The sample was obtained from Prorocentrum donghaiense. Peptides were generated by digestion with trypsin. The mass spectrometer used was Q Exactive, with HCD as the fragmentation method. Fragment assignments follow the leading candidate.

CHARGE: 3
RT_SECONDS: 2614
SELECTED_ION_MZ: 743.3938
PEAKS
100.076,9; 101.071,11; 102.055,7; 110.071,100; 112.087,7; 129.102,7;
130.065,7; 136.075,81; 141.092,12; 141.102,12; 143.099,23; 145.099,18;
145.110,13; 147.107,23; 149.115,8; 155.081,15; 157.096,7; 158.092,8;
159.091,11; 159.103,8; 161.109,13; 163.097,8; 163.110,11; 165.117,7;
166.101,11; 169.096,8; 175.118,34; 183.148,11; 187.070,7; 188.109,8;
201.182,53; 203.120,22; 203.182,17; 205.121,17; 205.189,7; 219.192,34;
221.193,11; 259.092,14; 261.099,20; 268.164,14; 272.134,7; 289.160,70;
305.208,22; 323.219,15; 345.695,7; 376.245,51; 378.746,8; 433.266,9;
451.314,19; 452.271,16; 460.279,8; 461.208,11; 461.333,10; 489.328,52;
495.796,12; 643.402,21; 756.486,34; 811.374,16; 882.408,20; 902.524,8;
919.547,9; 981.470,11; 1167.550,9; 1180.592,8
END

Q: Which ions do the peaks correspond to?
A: 102.055 [immonium E], 110.071 [immonium H], 112.087 [immonium R-NH3], 129.102 [internal GV-CO], 136.075 [immonium Y], 155.081 [internal PG], 157.096 [internal GV], 158.092 [y1-NH3], 175.118 [y1], 187.070 [internal GE], 268.164 [internal IPG], 272.134 [y2-NH3], 289.160 [y2], 305.208 [cleaved tag], 376.245 [b1], 461.208 [y4], 461.333 [a2], 489.328 [b2], 643.402 [b4], 756.486 [b5], 811.374 [y8], 882.408 [y9], 919.547 [b6], 981.470 [y10], 1167.550 [y12]

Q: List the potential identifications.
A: [iTRAQ8plex]-AIPGLYAAGEVAGGVHGN[Deamidated]NR (98%)

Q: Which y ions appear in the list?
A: y1, y2, y4, y8, y9, y10 and y12.